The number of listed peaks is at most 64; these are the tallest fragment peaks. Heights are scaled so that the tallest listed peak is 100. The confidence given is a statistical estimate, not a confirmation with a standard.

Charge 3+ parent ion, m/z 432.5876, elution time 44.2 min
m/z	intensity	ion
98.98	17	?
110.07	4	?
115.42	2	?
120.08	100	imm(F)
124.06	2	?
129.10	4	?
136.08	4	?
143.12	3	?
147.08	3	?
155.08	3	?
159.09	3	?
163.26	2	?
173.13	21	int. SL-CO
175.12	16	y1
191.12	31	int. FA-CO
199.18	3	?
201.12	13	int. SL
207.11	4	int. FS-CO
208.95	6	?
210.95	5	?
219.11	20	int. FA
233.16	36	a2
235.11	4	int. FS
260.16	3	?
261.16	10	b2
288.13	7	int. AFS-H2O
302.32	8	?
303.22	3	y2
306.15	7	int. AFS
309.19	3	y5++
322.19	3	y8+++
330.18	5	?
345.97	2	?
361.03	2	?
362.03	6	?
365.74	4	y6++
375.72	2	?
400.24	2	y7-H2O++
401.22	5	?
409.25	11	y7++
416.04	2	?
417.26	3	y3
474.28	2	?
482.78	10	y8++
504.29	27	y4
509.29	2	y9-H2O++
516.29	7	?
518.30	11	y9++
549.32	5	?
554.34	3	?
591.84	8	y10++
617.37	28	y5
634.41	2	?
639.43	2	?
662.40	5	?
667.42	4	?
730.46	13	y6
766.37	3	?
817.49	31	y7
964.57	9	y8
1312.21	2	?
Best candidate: LFAFSLLSNKR
Posterior probability: 99%
PTMs: none
Elemental formula: C61H98N16O15
Calculated mass: 1294.7398 Da
Matched intensity: 78%
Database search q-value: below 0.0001
Species: Giardia duodenalis
Stretches of unproven order: none

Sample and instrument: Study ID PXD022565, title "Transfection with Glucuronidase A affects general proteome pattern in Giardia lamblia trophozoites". Sample species: Giardia duodenalis assemblage B. Recorded for this sample: strain: WBC6; material: trophozoites; genotype: wild type (untransfected); medium: modified TYI-S-33. Digestion: trypsin. MS instrument: Q Exactive HF | fragmentation: HCD.